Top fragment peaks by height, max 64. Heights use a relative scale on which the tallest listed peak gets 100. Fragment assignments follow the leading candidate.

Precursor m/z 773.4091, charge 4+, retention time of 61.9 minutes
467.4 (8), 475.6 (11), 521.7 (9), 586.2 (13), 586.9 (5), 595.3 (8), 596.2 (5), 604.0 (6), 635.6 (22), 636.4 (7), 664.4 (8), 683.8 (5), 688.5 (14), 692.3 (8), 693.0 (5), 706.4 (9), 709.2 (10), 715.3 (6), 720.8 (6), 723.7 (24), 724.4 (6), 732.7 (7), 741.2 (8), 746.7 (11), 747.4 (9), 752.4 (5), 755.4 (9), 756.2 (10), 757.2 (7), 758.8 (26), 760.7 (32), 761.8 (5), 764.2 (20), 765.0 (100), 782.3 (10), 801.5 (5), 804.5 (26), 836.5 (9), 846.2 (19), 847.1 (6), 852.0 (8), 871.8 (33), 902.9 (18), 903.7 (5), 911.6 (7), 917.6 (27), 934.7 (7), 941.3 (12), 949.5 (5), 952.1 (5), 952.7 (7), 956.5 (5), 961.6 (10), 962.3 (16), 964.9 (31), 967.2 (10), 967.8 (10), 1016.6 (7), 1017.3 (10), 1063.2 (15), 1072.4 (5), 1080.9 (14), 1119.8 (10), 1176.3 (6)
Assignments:
* 765.0 = b14++
* 871.8 = y21+++
* 964.9 = y24+++
* 804.5 = y19+++
* 758.8 = y18+++
* 846.2 = y13++
* 902.9 = y14++
* 1080.9 = y17++
* 475.6 = y7++
* 706.4 = y5-NH3
* 836.5 = y6
* 595.3 = y4
* 467.4 = y3
* 1016.6 = y16++
* 952.1 = y15++
* 949.5 = y7
Likeliest peptide: QAAAHSDHLQEVLKVQEQELLQKYER
Reliability: 99%
Modifications: none
Elemental formula: C134H216N40O44
Monoisotopic mass: 3089.5894 Da
Precursor error: +5.8 ppm
Explained intensity: 41%
Backbone bonds with an ion: 14 of 25
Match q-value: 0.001
Measured neutral mass: 3089.607 Da
Order not shown by the fragments: Q1-A2, A3-H5, S6-D7, V15-E19, L21-Q22, Y24-R26

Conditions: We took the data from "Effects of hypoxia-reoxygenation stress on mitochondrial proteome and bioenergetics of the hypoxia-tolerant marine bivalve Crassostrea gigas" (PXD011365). Source species: Magallana gigas. Sample details: material: gill mitochondria. Peptides were generated by digestion with trypsin. Fragmentation | CID. Fragment masses are of low resolution, good to about 0.5 m/z.